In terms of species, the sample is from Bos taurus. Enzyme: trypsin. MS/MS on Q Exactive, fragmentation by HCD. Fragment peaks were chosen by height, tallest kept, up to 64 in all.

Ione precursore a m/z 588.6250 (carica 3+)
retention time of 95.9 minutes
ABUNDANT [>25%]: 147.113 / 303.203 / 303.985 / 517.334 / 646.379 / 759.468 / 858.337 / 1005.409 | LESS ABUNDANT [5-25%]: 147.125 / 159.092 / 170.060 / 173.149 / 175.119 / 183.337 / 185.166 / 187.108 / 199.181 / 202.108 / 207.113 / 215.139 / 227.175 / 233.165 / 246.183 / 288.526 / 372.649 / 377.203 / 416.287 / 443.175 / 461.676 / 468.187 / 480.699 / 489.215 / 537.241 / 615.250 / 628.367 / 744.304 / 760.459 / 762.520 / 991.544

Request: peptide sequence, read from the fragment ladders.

Precursor (3+) at m/z 588.6250: neutral mass 1762.853 Da.

With water plus a proton (19.018) as the starting point, the y ladder from the C-terminus reads:
y1 147.113: +128.095 = K
y2 246.183: +99.070 = V
y3 303.203: +57.020 = G
y4 416.287: +113.084 = L/I
y5 517.334: +101.047 = T
y6 646.379: +129.045 = E
y7 759.468: +113.089 = L/I
Final y -> MH+: 1004.39 = a stretch of undetermined residues

From the N-terminus, the b series, with one proton (1.007) as its origin:
b? 468.187: +467.180 = a stretch of undetermined residues
b? 615.250: +147.063 = F
b? 744.304: +129.054 = E
b? 858.337: +114.033 = N
b? 1005.409: +147.072 = F

From these steps alone: <467.180>FENFLETLGVK. L stands for leucine or isoleucine, which have the same mass.

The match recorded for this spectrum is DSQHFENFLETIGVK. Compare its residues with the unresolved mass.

Gap 467.180 -> DSQH (467.176)
Calculated mass 1762.853 Da; observed 1762.853 Da.

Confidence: almost certain
Fragment assignments: 147.113 is y1, 215.139 is int. TI, 246.183 is y2, 303.203 is y3, 372.649 is b6++, 416.287 is y4, 468.187 is b4, 517.334 is y5, 615.250 is b5, 628.367 is y6-H2O, 646.379 is y6, 744.304 is b6, 759.468 is y7, 858.337 is b7, 1005.409 is b8